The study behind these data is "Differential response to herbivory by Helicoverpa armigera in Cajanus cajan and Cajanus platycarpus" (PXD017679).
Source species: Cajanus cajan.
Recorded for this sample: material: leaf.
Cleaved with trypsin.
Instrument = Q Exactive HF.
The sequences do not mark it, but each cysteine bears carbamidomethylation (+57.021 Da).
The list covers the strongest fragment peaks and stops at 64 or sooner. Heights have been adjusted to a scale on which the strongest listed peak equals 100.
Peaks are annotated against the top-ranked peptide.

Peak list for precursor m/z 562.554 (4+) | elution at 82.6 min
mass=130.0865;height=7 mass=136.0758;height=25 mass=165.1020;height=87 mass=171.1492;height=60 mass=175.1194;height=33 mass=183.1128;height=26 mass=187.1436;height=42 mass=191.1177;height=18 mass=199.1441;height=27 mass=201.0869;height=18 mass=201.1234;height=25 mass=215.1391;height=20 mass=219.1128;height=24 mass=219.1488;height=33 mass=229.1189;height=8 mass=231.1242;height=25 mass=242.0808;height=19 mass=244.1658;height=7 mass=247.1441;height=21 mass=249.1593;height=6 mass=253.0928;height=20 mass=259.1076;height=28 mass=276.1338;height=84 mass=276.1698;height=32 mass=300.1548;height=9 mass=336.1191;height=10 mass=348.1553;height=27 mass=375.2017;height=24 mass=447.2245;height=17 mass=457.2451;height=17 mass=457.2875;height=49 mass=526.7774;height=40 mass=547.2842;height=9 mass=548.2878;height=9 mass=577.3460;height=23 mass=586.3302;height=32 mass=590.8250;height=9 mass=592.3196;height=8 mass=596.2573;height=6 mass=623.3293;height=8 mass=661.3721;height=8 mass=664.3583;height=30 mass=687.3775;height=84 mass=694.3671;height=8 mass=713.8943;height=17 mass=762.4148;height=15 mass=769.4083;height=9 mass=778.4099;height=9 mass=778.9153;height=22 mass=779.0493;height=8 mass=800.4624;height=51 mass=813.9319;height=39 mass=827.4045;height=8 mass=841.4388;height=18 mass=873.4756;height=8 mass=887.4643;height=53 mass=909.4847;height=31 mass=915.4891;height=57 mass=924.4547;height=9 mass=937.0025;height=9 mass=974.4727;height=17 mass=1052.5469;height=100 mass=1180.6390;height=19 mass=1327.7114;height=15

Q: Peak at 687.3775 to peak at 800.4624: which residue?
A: The difference is 113.0849, which corresponds to leucine or isoleucine (L/I), residue mass 113.0841.

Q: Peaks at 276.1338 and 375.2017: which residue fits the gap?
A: With a residue mass of 99.0684, valine (V) matches the gap of 99.0679.

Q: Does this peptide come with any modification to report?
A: No, none.

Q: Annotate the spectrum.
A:
ion	m/z
y9	1052.5469
y6	687.3775
b2	276.1338
internal VV-CO	171.1492
y8	915.4891
y15 2+	887.4643
y7	800.4624
y4	457.2875
internal IT-CO	187.1436
y9 2+	526.7774
y14 2+	813.9319
internal VF-CO	219.1488
internal FK	276.1698
y5	586.3302
y11 2+	664.3583
b2-NH3	259.1076
internal VV	199.1441
internal FAE	348.1553
internal EV-CO	201.1234
b3	375.2017
internal FA	219.1128
internal VF	247.1441
internal HD	253.0928
internal IT	215.1391
y10	1180.6390
internal AE	201.0869
internal FA-CO	191.1177
b4-NH3	457.2451
internal VFAE	447.2245
y12 2+	713.8943
y11	1327.7114
internal AEV	300.1548
y16 2+	937.0025
y13-H2O 2+	769.4083
y10 2+	590.8250
y13 2+	778.4099
internal EV	229.1189
y2	244.1658
y1-NH3	130.0865

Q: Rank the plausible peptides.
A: FQVVFAEVFKHDITEGRPK, 0.99

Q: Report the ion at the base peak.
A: mz=1052.5469; ion=y9; description=the last 9 residues (HDITEGRPK), charge 1+